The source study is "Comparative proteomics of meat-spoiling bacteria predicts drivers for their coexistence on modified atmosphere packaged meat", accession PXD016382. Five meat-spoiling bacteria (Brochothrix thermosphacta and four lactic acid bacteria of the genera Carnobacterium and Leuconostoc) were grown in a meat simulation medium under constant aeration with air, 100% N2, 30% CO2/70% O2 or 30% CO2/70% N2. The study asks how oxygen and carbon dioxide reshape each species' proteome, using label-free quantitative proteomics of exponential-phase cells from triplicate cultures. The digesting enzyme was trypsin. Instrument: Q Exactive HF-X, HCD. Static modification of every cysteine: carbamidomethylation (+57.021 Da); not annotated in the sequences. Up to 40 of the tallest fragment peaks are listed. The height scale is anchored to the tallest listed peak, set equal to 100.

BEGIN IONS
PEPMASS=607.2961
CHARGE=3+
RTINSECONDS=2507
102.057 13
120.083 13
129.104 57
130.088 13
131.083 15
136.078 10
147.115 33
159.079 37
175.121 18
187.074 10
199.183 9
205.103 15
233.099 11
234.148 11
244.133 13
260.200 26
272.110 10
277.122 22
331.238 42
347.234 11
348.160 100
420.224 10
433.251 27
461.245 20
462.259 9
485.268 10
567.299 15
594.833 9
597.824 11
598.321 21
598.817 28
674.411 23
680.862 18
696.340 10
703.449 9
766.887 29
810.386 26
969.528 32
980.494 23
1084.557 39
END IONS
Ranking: {"TGEGDGDDEQIKIDLSK": 0.99}
PTMs: none
Error: +10.0 ppm
Protein: TerD family protein (RAK27_13135, A0AAW9K4D5)
Species: Carnobacterium maltaromaticum
Stretches of unproven order: T1-G2, G4-D5, G6-D7, D8-I11, K12-I13
Matched peaks:
m/z 129.104: y_1-H2O
m/z 159.079: b_2
m/z 147.115: y_1
m/z 766.887: y_14 2+
m/z 680.862: y_12 2+
m/z 131.083: a_2
m/z 102.057: imm E
m/z 130.088: y_1-NH3
m/z 234.148: y_2
m/z 347.234: y_3
m/z 594.833: y_10 2+
m/z 462.259: y_4
m/z 703.449: y_6